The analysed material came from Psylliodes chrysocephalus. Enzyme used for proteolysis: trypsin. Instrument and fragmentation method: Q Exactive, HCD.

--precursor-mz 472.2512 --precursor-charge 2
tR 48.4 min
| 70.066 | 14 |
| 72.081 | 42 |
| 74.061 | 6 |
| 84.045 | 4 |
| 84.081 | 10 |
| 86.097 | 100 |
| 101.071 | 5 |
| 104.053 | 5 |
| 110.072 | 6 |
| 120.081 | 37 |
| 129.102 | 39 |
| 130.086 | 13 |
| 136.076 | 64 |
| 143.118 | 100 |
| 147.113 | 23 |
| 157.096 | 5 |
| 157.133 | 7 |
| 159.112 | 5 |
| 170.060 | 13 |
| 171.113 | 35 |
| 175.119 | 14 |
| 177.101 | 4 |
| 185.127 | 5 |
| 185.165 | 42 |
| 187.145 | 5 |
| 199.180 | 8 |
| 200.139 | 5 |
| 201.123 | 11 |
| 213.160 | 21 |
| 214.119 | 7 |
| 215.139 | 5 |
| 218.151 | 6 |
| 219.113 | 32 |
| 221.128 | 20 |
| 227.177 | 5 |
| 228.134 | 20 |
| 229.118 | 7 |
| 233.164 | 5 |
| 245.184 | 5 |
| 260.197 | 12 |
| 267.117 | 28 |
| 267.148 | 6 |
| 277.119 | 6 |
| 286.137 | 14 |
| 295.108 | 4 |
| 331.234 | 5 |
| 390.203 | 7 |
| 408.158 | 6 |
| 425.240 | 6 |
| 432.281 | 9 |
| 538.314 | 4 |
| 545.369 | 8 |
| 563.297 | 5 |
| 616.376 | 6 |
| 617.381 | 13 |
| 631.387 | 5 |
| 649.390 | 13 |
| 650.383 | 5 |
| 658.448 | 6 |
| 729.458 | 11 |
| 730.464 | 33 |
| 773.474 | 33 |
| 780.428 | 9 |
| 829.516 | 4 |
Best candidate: YMEFILK, probable
Modified residues: none
Calculated monoisotopic mass: 942.4885 Da
Explained intensity: 37%
Bond coverage: 4 of 6
Protein's organism: Psylliodes chrysocephalus
Order not fixed by the main ion series: E3-I5
What each peak is: imm. E-H2O 84.045; imm. K-NH3 84.081; imm. L/I 86.097; imm. M 104.053; imm. F 120.081; y1-H2O 129.102; y1-NH3 130.086; imm. Y 136.076; y1 147.113; y2 260.197; a2 267.117; b2 295.108; int EFI 390.203; int MEF 408.158; y5-H2O 631.387; y5 649.390; y6 780.428